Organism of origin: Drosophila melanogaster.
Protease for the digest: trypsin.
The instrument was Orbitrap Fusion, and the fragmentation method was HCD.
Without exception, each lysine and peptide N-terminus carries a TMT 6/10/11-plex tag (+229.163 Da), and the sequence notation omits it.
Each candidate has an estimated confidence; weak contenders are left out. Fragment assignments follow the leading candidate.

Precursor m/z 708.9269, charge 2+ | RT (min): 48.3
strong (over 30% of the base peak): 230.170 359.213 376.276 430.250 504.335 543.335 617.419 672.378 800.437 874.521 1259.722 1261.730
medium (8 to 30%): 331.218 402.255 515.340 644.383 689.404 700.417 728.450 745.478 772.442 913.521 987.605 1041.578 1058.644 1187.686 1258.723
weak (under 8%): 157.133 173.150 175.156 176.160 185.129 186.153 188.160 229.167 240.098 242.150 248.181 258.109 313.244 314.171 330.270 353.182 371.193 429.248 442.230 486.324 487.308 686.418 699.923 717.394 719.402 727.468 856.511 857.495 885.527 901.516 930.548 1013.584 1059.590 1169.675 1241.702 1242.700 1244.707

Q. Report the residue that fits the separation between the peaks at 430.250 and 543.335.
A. Observed difference: 113.085. Matching residue: leucine or isoleucine (L/I). Residue mass: 113.084.

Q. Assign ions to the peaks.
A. y1 = 376.276, y2 = 504.335, y3 = 617.419, y4 = 745.478, y5 = 874.521, y6 = 987.605, y7 = 1058.644, b1 = 359.213, b2 = 430.250, b3 = 543.335, b4 = 672.378, b5 = 800.437, b6 = 913.521, b7 = 1041.578, y2-H2O = 486.324, y2-NH3 = 487.308, y4-H2O = 727.468, y4-NH3 = 728.450, y5-H2O = 856.511, y5-NH3 = 857.495, y5-NH3++ = 429.248, a1 = 331.218, a2 = 402.255, a3 = 515.340, a4 = 644.383, a5 = 772.442, a6 = 885.527, a7 = 1013.584, precursor-H2O++ = 699.923, precursor-NH3++ = 700.417, internal AI-CO = 157.133, internal AI = 185.129, internal EQ-H2O = 240.098, internal QL = 242.150, internal EQ = 258.109, internal AIE = 314.171, internal IEQ-H2O = 353.182, internal IEQ = 371.193, internal AIEQ = 442.230, cleaved tag = 230.170

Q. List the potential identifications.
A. EAIEQLQK
Certainty: 99%
Also possible: -

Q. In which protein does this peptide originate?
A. Signal recognition particle subunit SRP72 (Srp72, Q5BHY9), residues 350 to 357.

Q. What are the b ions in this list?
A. b1, b2, b3, b4, b5, b6 and b7.

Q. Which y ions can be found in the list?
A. y1, y2, y3, y4, y5, y6 and y7.